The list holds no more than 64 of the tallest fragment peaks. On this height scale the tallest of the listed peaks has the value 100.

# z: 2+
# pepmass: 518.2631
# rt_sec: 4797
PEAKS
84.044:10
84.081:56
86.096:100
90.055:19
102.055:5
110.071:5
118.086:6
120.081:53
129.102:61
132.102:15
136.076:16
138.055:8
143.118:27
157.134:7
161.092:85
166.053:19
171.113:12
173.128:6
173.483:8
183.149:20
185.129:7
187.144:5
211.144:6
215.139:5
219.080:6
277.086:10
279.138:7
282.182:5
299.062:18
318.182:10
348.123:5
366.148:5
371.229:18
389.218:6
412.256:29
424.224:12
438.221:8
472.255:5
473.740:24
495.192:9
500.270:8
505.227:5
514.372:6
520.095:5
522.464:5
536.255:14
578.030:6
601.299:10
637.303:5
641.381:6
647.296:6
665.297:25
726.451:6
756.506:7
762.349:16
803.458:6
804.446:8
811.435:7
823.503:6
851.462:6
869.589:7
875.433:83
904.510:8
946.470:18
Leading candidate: GLFAM(ox)EPIAA
ID confidence: 99%
Molecular formula: C47H74N10O14S | Bonds covered: 8 of 9 | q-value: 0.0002 | Measured neutral mass: 1034.512 Da | Order taken from the database: G1-L2
Peak annotations: 90.06 [y1]; 161.09 [y2]; 371.23 [y4]; 500.27 [y5]; 171.11 [b2]; 318.18 [b3]; 389.22 [b4]; 536.26 [b5]; 665.30 [b6]; 762.35 [b7]; 875.43 [b8]; 946.47 [b9]; 472.26 [b5-CH4SO]; 601.30 [b6-CH4SO]; 811.44 [b8-CH4SO]; 143.12 [a2]; 637.30 [a6]; 157.13 [int. IA-CO]; 183.15 [int. PI-CO]; 185.13 [int. IA]; 211.14 [int. PI]; 219.08 [int. AM(ox)]; 277.09 [int. M(ox)E]; 282.18 [int. PIA]; 348.12 [int. AM(ox)E]; 366.15 [int. FAM(ox)]; 495.19 [int. FAM(ox)E]; 84.04 [E-H2O immonium]; 86.10 [L/I immonium]; 102.06 [E immonium]; 120.08 [F immonium]

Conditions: The sample was obtained from Homo sapiens. Sample details: run type: fraction series; strain: SK-N-MC expressing HLA-A*02:01; material: cells; health: Ewing sarcoma; treatment: interferon gamma; dose: 100 IU/mL; time: 24 h; extract: HLA class I peptides (bb7.2 immunoprecipitation); fraction: 9. No digest: the peptides were measured without adding a protease. Instrument: Orbitrap Fusion (fragmentation by HCD).